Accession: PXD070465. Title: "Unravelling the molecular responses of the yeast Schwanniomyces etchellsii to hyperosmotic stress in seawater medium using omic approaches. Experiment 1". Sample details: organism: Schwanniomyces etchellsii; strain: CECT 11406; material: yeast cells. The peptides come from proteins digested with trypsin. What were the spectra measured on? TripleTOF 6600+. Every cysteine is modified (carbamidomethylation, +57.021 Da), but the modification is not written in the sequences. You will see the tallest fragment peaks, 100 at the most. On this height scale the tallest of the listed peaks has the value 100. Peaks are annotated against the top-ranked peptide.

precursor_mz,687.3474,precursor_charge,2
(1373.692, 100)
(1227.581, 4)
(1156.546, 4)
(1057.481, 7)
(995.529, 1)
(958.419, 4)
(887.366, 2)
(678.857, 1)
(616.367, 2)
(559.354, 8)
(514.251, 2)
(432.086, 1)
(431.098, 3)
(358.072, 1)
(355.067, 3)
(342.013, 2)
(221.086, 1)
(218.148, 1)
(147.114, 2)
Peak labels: [(147.114, "y1+ +K"), (218.148, "y2+ +A"), (616.367, "y6+"), (887.366, "b7+"), (958.419, "b8+ +A"), (1057.481, "b9+ +V"), (1156.546, "b10+ +V"), (1227.581, "b11+ +A"), (1373.692, "prec+")]
Best candidate: RLEDEDEAVVAK
P(correct): 0.99
Also possible: none
PTMs: none; Molecular formula: C57H96N16O23; Calculated monoisotopic mass: 1372.6834 Da; Precursor error: -2.3 ppm; Matched intensity: 84%; Order taken from the database: R1-D6